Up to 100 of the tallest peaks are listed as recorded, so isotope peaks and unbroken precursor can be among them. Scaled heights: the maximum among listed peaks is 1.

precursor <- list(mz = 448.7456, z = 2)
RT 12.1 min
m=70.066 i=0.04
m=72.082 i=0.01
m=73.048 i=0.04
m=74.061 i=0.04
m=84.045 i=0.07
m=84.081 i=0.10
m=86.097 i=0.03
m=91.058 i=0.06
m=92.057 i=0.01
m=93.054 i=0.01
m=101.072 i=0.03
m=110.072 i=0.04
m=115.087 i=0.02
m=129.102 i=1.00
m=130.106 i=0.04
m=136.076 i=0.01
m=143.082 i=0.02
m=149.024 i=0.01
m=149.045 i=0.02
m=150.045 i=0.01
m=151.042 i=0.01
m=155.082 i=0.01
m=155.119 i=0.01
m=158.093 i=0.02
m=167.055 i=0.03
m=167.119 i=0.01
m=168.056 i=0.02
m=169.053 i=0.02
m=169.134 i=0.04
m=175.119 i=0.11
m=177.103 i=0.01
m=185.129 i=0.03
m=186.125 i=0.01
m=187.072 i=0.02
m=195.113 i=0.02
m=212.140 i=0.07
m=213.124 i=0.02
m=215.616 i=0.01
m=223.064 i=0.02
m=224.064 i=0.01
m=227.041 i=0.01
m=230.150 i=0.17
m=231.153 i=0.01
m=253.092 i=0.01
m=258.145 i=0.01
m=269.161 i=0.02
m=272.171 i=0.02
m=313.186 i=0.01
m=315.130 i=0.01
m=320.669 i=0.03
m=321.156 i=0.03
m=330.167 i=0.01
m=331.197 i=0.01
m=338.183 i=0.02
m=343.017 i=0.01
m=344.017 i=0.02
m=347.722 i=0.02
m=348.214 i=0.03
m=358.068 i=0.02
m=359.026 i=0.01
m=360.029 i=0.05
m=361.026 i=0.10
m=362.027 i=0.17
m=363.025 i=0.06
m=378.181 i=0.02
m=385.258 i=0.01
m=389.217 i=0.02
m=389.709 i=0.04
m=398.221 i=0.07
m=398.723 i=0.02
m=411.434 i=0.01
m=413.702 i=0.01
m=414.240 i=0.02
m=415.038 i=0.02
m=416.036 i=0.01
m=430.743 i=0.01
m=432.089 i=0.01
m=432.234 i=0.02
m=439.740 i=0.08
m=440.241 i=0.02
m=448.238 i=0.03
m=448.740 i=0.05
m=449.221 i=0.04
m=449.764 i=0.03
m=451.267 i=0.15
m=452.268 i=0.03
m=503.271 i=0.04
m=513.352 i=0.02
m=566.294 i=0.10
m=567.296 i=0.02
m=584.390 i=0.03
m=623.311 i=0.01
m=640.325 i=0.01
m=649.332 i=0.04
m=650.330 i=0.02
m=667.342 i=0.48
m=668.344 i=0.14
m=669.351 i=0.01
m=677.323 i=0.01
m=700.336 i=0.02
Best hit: TKTDLYR (very high)
Modified residues: none
Precursor mass error: +0.4 ppm
Bond coverage: 6 of 6
From protein: DNA gyrase subunit A (gyrA, Q0RUP1)
Protein's organism: Frankia alni
Precursor neutral mass: 895.477 Da
Order not fixed by the main ion series: none
Ion assignments: 74.06: a_1 | 84.08: immonium K-NH3 | 86.10: immonium L/I | 136.08: immonium Y | 158.09: y_1-NH3 | 175.12: y_1 | 212.14: b_2-H2O | 213.12: b_2-NH3 | 230.15: b_2 | 231.15: b_2 iso1 | 313.19: b_3-H2O | 321.16: y_2-NH3 | 330.17: internal TDL | 331.20: b_3 | 338.18: y_2 | 389.22: y_6-H2O^2+ | 389.71: y_6-NH3^2+ | 398.22: y_6^2+ | 398.72: y_6^2+ iso1 | 439.74: parent-H2O^2+ | 440.24: parent-H2O^2+ iso1 | 451.27: y_3 | 452.27: y_3 iso1 | 566.29: y_4 | 567.30: y_4 iso1 | 649.33: y_5-H2O | 650.33: y_5-H2O iso1 | 667.34: y_5 | 668.34: y_5 iso1 | 669.35: y_5 iso2

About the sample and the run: The biological source of the sample is Frankia alni ACN14a. Sample conditions: strain: ACN14a. Digestion was done with trypsin. Instrument | Q Exactive.